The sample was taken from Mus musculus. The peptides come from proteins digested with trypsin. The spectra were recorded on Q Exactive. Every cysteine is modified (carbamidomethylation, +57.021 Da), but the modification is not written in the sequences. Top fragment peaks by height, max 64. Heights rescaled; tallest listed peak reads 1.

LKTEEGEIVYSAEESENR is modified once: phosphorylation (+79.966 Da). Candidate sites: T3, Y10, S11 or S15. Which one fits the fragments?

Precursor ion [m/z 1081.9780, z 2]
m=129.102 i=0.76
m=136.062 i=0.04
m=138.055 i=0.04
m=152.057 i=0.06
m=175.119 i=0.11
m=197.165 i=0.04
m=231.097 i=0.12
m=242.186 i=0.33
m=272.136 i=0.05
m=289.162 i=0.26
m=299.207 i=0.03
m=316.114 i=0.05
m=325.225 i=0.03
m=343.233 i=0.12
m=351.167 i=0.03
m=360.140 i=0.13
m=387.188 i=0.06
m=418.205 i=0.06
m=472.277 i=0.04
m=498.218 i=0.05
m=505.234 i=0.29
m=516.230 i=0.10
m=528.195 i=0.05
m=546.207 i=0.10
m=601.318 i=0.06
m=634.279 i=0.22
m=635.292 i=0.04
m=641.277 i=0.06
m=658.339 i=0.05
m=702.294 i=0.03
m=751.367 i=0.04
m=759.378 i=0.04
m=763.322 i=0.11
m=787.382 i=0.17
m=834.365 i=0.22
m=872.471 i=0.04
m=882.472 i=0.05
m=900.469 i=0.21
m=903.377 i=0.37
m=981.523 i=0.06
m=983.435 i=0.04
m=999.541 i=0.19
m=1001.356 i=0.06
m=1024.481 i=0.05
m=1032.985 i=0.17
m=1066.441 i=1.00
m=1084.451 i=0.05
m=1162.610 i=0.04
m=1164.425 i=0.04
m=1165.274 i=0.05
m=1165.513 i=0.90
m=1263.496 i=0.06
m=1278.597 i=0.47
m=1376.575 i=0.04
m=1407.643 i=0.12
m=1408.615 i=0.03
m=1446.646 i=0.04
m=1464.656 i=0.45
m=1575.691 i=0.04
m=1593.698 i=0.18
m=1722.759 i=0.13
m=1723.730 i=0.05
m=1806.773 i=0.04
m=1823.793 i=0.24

S11 carries the modification: LKTEEGEIVYS[Phospho]AEESENR. Ion(s) y8 at 1001.356 and b10 at 1162.610: match for S11, no match for Y10. Localization to S11 is in line with y4 at 505.234, y5 at 634.279 and y7 at 834.365; localization to S15 is not. The site that agrees with b7 at 787.382, b8 at 900.469 and b9 at 999.541 is S11 and not T3.

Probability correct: 0.99
Annotation: y1 +R 175.119, y2 +N 289.162, y3 +E 418.205, y4 +S 505.234, y5 +E 634.279, y6 +E 763.322, y7 +A 834.365, y8 +S[Phospho] 1001.356, y9 +Y 1164.425, y10 +V 1263.496, y11 +I 1376.575, b2 +LK 242.186, b3 +T 343.233, b4 +E 472.277, b5 +E 601.318, b6 +G 658.339, b7 +E 787.382, b8 +I 900.469, b9 +V 999.541, b10 +Y 1162.610, y2-NH3 272.136, y8-H3PO4 903.377, y9-H3PO4 1066.441, y10-H3PO4 1165.513, y11-H3PO4 1278.597, y12-H3PO4 1407.643, y13-H3PO4 1464.656, y14-H3PO4 1593.698, y15-H3PO4 1722.759, y16-H3PO4 1823.793, b3-H2O 325.225, b8-H2O 882.472, b9-H2O 981.523, a8 872.471, p-H3PO4(2+) 1032.985, TE internal 231.097, EEG internal 316.114, TEE internal 360.140